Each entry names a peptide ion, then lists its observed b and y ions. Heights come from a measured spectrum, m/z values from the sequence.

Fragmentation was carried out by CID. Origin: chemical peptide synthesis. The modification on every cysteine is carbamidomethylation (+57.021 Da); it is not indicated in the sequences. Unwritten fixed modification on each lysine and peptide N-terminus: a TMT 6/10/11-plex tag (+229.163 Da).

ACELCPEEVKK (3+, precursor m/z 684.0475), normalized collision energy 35
301.207; I=12.0 (b1)
367.270; I=9.0 (y2(2+))
376.276; I=38.0 (y1)
416.805; I=41.0 (y3(2+))
461.238; I=10.0 (b2)
481.326; I=64.0 (y4(2+))
545.847; I=2.0 (y5(2+))
590.281; I=52.0 (b3)
594.374; I=100.0 (y6(2+))
674.389; I=19.0 (y7(2+))
703.365; I=28.0 (b4)
730.931; I=55.0 (y8(2+))
733.534; I=24.0 (y2)
795.452; I=18.0 (y9(2+))
832.602; I=13.0 (y3)
837.933; I=50.0 (b10(2+))
863.395; I=60.0 (b5)
875.468; I=56.0 (y10(2+))
960.448; I=2.0 (b6)
961.645; I=10.0 (y4)
1089.491; I=22.0 (b7)
1090.687; I=15.0 (y5)
1187.740; I=24.0 (y6)
1218.533; I=17.0 (b8)
1317.602; I=6.0 (b9)
1347.771; I=4.0 (y7)

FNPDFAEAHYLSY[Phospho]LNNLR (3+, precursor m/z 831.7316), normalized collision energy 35
288.203; I=3.0 (y2)
315.190; I=2.0 (y5(2+))
377.239; I=6.0 (b1)
402.246; I=5.0 (y3)
491.282; I=18.0 (b2)
516.289; I=14.0 (y4)
588.334; I=2.0 (b3)
618.295; I=2.0 (y9(2+))
629.373; I=81.0 (y5)
686.824; I=36.0 (y10(2+))
703.361; I=62.0 (b4)
711.338; I=100.0 (b10(2+))
722.343; I=25.0 (y11(2+))
767.880; I=34.0 (b11(2+))
786.864; I=5.0 (y12(2+))
811.396; I=22.0 (b12(2+))
822.383; I=3.0 (y13(2+))
850.430; I=19.0 (b5)
872.403; I=20.0 (y6)
895.917; I=36.0 (y14(2+))
921.467; I=17.0 (b6)
932.911; I=14.0 (b13(2+))
953.430; I=2.0 (y15(2+))
959.435; I=75.0 (y7)
989.453; I=11.0 (b14(2+))
1001.957; I=9.0 (y16(2+))
1046.474; I=12.0 (b15(2+))
1050.509; I=55.0 (b7)
1058.978; I=4.0 (y17(2+))
1072.519; I=99.0 (y8)
1103.496; I=17.0 (b16(2+))
1121.547; I=97.0 (b8)
1160.038; I=16.0 (b17(2+))
1235.582; I=62.0 (y9)
1258.605; I=4.0 (b9)
1372.641; I=8.0 (y10)
1421.669; I=2.0 (b10)
1443.678; I=3.0 (y11)

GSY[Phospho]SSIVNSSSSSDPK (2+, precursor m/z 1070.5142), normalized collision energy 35
376.276; I=5.0 (y1)
473.328; I=100.0 (y2)
588.355; I=2.0 (y3)
675.387; I=1.0 (y4)
704.285; I=1.0 (b4)
762.419; I=2.0 (y5)
791.317; I=2.0 (b5)
849.452; I=2.0 (y6)
904.401; I=4.0 (b6)
936.484; I=3.0 (y7)
1003.470; I=15.0 (b7)
1023.516; I=8.0 (y8)
1117.513; I=5.0 (b8)
1137.558; I=6.0 (y9)
1204.545; I=2.0 (b9)
1236.627; I=4.0 (y10)
1349.711; I=1.0 (y11)
1436.743; I=1.0 (y12)
1552.673; I=2.0 (b13)
1667.700; I=57.0 (b14)

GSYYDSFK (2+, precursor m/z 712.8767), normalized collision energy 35
287.192; I=3.0 (b1)
374.224; I=5.0 (b2)
376.276; I=12.0 (y1)
523.344; I=6.0 (y2)
537.287; I=10.0 (b3)
610.376; I=97.0 (y3)
700.350; I=8.0 (b4)
725.403; I=8.0 (y4)
815.377; I=100.0 (b5)
888.466; I=12.0 (y5)
902.409; I=5.0 (b6)
1049.478; I=7.0 (b7)
1051.530; I=7.0 (y6)
1138.562; I=5.0 (y7)